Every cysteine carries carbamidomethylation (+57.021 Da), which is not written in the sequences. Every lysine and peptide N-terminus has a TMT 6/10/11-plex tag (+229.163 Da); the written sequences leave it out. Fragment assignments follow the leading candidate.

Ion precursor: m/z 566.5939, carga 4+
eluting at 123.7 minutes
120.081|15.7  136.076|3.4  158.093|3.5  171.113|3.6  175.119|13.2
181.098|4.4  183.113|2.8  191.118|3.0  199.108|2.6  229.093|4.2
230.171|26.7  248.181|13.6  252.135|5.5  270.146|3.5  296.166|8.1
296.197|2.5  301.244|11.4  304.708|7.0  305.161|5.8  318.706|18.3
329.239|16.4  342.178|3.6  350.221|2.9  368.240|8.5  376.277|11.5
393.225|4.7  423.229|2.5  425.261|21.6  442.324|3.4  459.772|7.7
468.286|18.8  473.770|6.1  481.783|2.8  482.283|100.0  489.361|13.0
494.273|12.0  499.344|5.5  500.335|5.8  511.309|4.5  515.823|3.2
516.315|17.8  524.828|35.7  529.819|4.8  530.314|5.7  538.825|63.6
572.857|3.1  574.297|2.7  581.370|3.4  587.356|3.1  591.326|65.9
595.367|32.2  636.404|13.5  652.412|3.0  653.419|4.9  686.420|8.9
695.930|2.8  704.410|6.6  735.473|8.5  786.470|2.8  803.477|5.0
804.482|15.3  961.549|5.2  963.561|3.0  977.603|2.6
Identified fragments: {"y1": 175.12, "y3": 393.23, "y4": 494.27, "y5": 591.33, "y5(2+)": 296.17, "y6": 704.41, "y7": 803.48, "y9": 961.55, "b1": 329.24, "b2": 442.32, "b3": 499.34, "b4": 636.40, "b4(2+)": 318.71, "b5": 735.47, "b5(2+)": 368.24, "b6(2+)": 425.26, "b7": 963.56, "b7(2+)": 482.28, "b8(2+)": 538.83, "b9(2+)": 595.37, "y1-17": 158.09, "y2-17": 305.16, "y5-17": 574.30, "b7-17(2+)": 473.77, "b8-18(2+)": 529.82, "b8-17(2+)": 530.31, "b11-18(2+)": 686.42, "a1": 301.24, "internal LG": 171.11, "internal PT-18": 181.10, "internal PT": 199.11, "internal NN": 229.09, "internal PTA-18": 252.14, "internal PTA": 270.15, "internal NNI": 342.18, "immonium F": 120.08, "whole tag": 230.17}
Peptide: VLGHVNNILISAVLPTAFR (prob. 99%)
Modified residues: only the fixed ones; Intensity explained: 73%; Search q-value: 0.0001; Taxon: Mus musculus; Neutral mass: 2262.346 Da; Order not fixed by the main ion series: S11-A12, A17-F18

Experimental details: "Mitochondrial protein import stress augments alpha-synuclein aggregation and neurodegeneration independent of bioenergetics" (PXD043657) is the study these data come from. Source species: Mus musculus. Conditions of this sample: material: spinal cord, Triton X-100 insoluble fraction; extract: 0.5% Triton X-100 insoluble fraction. The digesting enzyme was trypsin. Measured on Orbitrap Fusion Lumos.